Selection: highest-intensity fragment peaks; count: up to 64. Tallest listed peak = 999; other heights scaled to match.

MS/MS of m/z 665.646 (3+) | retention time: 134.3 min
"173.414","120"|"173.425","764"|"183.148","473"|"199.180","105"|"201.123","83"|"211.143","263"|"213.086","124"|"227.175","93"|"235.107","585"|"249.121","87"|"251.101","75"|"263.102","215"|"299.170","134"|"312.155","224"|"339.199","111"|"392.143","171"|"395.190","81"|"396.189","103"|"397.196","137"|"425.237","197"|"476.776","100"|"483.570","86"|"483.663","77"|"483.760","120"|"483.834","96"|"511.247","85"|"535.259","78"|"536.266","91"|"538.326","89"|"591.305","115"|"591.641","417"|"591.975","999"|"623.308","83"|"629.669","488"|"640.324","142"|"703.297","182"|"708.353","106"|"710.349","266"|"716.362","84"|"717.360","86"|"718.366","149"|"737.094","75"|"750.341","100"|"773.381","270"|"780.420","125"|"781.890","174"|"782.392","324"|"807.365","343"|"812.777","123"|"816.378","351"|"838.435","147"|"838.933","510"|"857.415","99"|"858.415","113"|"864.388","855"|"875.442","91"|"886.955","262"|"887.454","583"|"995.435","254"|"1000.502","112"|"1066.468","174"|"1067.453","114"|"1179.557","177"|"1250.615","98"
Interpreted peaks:
y5 535.259
y8 750.341
y9 807.365
y10 864.388
y11 995.435
y12 1066.468
y13 1179.557
b2 263.102
b3 392.143
b6 703.297
b7 816.378
b9 1000.502
y2-NH3 201.123
y18-NH3(2+) 858.415
a2 235.107
internal PDV 312.155
internal PDVI 425.237
internal PDVII 538.326
Possible identities:
  DFEPDVIIAMGGGSAMDAAK [near certain]
Monoisotopic mass: 1993.9125 Da
Share of listed intensity explained: 32%
Backbone bonds with an ion: 10 of 19
Order not fixed by the main ion series: D1-F2, P4-V6, G13-A15, M16-K20

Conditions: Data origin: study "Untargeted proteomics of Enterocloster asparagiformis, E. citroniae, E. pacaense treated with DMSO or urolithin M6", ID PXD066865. Conditions of this sample: material: cell lysate; treatment: vehicle (DMSO); time: 4 h. Proteolytic enzyme: trypsin. For these measurements the instrument was Orbitrap Fusion.